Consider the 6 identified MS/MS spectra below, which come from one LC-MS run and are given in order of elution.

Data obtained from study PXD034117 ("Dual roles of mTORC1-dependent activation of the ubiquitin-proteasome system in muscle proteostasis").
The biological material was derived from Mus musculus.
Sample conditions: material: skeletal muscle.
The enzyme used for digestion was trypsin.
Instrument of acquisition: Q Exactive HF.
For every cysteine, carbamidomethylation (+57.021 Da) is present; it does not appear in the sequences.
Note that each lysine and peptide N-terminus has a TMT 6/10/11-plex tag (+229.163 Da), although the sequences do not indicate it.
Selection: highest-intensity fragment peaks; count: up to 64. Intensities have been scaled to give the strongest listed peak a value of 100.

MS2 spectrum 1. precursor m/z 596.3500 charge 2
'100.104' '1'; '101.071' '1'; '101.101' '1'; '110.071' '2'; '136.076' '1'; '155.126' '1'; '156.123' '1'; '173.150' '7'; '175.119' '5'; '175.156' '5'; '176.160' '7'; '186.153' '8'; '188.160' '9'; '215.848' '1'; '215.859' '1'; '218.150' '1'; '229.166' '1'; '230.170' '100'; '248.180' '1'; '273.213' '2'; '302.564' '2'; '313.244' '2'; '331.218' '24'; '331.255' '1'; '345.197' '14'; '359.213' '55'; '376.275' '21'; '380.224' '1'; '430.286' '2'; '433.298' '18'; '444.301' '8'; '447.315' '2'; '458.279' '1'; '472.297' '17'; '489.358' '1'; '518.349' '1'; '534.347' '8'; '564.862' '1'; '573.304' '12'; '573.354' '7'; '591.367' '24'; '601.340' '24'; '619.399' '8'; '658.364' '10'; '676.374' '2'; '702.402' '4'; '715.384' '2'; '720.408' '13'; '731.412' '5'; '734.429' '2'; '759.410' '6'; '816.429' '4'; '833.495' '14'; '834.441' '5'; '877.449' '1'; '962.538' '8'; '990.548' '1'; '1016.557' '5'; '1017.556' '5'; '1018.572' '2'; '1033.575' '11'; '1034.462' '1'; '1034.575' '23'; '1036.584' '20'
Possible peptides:
  ELEGTGK: 90%
Peak identities:
| m/z | ion |
|---|---|
| 230.170 | cleaved tag |
| 331.218 | a1 |
| 359.213 | b1 |
| 376.275 | y1 |
| 433.298 | y2 |
| 444.301 | a2 |
| 472.297 | b2 |
| 534.347 | y3 |
| 573.354 | y4-H2O |
| 591.367 | y4 |
| 601.340 | b3 |
| 658.364 | b4 |
| 702.402 | y5-H2O |
| 720.408 | y5 |
| 731.412 | a5 |
| 759.410 | b5 |
| 816.429 | b6 |
| 833.495 | y6 |

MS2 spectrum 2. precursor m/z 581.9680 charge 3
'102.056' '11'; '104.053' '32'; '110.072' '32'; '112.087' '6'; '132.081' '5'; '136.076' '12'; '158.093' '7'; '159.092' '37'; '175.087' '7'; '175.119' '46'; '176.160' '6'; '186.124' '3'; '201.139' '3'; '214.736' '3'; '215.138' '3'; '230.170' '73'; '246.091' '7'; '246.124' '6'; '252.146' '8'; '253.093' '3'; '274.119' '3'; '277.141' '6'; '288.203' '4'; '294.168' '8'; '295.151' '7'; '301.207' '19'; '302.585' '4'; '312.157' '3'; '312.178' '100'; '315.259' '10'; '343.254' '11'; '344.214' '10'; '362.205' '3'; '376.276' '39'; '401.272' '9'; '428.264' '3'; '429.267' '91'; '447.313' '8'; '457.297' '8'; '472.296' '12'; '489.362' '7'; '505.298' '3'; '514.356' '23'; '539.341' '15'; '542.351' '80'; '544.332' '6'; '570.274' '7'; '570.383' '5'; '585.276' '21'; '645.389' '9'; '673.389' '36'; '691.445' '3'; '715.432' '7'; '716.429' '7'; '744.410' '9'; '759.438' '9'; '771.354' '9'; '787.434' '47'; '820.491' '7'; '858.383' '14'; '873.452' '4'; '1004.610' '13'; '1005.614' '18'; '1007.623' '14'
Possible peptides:
  AQIMNVSWSADHR: 99%
Peak identities:
| m/z | ion |
|---|---|
| 104.053 | Imm-M |
| 110.072 | Imm-H |
| 112.087 | Imm-R-NH3 |
| 158.093 | y1-NH3 |
| 159.092 | Imm-W |
| 175.119 | y1 |
| 230.170 | cleaved tag |
| 246.091 | int. MN |
| 246.124 | int. SW-CO |
| 253.093 | int. DH |
| 274.119 | int. SW |
| 294.168 | y2-H2O |
| 295.151 | y2-NH3 |
| 301.207 | b1 |
| 312.178 | y2 |
| 401.272 | a2 |
| 429.267 | b2 |
| 514.356 | a3 |
| 542.351 | b3 |
| 585.276 | y5 |
| 673.389 | b4 |
| 759.438 | a5 |
| 771.354 | y6 |
| 787.434 | b5 |
| 858.383 | y7 |

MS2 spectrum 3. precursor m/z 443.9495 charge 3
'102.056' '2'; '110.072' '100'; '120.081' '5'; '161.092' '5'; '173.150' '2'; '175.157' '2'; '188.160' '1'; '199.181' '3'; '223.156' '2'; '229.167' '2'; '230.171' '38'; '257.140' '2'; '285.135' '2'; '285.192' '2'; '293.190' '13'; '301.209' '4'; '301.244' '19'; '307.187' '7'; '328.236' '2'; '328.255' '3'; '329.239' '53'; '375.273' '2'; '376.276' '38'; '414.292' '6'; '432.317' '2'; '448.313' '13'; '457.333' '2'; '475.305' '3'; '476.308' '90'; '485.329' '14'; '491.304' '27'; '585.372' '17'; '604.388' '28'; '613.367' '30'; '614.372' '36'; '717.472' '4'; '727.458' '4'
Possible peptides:
  VFHILDK: 99%
Peak identities:
| m/z | ion |
|---|---|
| 110.072 | Imm-H |
| 120.081 | Imm-F |
| 230.171 | cleaved tag |
| 257.140 | int. FH-CO |
| 285.135 | int. FH |
| 301.244 | a1 |
| 307.187 | b3(2+) |
| 329.239 | b1 |
| 376.276 | y1 |
| 448.313 | a2 |
| 476.308 | b2 |
| 491.304 | y2 |
| 585.372 | a3 |
| 604.388 | y3 |
| 613.367 | b3 |
| 717.472 | y4 |

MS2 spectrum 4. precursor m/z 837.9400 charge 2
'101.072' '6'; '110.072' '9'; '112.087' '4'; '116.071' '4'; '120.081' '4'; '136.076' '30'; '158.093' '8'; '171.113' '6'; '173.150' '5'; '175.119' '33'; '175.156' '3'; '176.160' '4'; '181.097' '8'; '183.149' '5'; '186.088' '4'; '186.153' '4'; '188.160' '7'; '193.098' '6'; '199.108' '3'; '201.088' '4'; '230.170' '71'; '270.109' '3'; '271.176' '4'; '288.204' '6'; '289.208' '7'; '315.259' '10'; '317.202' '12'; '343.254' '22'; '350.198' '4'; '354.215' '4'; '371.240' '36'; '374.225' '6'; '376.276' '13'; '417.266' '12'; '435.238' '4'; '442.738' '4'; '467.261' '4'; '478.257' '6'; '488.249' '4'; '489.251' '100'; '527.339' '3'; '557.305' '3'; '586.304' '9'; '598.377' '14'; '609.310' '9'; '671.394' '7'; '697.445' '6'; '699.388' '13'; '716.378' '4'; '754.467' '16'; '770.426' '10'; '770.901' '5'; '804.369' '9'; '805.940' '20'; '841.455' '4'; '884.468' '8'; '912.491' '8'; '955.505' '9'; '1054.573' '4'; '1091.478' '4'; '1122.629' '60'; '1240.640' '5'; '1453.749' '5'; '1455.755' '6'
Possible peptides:
  SGDPIANAVADM[Oxidation]LR: 99%
Peak identities:
| m/z | ion |
|---|---|
| 112.087 | Imm-R-NH3 |
| 158.093 | y1-NH3 |
| 175.119 | y1 |
| 230.170 | cleaved tag |
| 270.109 | int. GDP |
| 271.176 | y2-NH3 |
| 288.204 | y2 |
| 289.208 | a1 |
| 317.202 | b1 |
| 371.240 | y3-CH4SO |
| 374.225 | b2 |
| 435.238 | y3 |
| 467.261 | int. PIANA |
| 489.251 | b3 |
| 557.305 | y5-CH4SO |
| 586.304 | b4 |
| 671.394 | a5 |
| 699.388 | b5 |
| 770.426 | b6 |
| 805.940 | p-CH4SO(2+) |
| 841.455 | y8-CH4SO |
| 884.468 | b7 |
| 912.491 | y9-CH4SO |
| 955.505 | b8 |
| 1054.573 | b9 |
| 1122.629 | y11-CH4SO |
| 1240.640 | b11 |
Probably mixed in: IPSAVGYQPTLATDMGTM[Oxidation]QER (3+), giving b3 527.339, b4 598.377, b5 697.445, b6 754.467

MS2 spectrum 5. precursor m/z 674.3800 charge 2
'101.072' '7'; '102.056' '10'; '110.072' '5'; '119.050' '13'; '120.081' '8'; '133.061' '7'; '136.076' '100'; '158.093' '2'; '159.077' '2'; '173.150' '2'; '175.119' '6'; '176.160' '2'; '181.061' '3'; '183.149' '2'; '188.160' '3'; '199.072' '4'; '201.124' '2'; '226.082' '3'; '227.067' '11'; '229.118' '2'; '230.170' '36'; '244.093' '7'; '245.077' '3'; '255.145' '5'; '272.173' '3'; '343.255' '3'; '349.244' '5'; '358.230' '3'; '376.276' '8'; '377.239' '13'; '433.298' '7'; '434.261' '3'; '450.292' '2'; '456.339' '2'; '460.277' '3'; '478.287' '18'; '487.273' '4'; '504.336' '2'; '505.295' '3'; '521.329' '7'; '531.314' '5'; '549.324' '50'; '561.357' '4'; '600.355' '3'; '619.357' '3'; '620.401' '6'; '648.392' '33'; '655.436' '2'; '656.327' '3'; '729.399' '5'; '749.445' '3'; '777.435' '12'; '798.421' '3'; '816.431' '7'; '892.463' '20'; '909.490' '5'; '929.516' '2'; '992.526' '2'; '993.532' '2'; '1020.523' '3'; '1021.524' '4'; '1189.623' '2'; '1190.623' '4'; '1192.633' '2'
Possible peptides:
  QELESLFPR: 90%
Peak identities:
| m/z | ion |
|---|---|
| 101.072 | Imm-Q |
| 102.056 | Imm-E |
| 120.081 | Imm-F |
| 158.093 | y1-NH3 |
| 175.119 | y1 |
| 230.170 | cleaved tag |
| 255.145 | y2-NH3 |
| 272.173 | y2 |
| 358.230 | b1 |
| 487.273 | b2 |
| 600.355 | b3 |
| 619.357 | y5 |
| 729.399 | b4 |
| 798.421 | b5-H2O |
| 816.431 | b5 |
| 929.516 | b6 |

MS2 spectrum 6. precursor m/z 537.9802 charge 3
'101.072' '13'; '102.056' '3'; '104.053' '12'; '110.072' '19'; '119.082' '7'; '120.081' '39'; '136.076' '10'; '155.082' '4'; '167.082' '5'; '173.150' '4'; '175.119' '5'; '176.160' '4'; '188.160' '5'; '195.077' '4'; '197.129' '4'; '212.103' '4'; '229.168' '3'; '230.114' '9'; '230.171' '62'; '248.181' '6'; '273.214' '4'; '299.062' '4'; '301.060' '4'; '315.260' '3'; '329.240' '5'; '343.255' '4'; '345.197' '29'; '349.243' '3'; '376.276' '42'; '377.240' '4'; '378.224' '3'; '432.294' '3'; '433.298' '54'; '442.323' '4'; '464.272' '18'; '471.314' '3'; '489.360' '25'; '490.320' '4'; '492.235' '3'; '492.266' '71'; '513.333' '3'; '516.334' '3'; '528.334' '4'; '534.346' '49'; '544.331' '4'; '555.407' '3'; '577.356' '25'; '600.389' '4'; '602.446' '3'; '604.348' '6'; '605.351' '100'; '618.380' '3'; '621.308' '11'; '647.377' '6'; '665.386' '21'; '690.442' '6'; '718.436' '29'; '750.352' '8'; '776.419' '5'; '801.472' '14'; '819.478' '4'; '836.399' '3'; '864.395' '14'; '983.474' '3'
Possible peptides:
  DFLITQMTGK: 99%
Peak identities:
| m/z | ion |
|---|---|
| 101.072 | Imm-Q |
| 104.053 | Imm-M |
| 120.081 | Imm-F |
| 212.103 | int. TQ-H2O |
| 230.114 | int. TQ |
| 230.171 | cleaved tag |
| 345.197 | b1 |
| 376.276 | y1 |
| 433.298 | y2 |
| 464.272 | a2 |
| 492.266 | b2 |
| 516.334 | y3-H2O |
| 534.346 | y3 |
| 577.356 | a3 |
| 605.351 | b3 |
| 647.377 | y4-H2O |
| 665.386 | y4 |
| 690.442 | a4 |
| 718.436 | b4 |
| 776.419 | y5-NH3 |
| 801.472 | b5-H2O |
| 819.478 | b5 |
Probably mixed in: FEDENFILK (3+), giving y2 489.360, y3 602.446, b3 621.308, b4 750.352, b5 864.395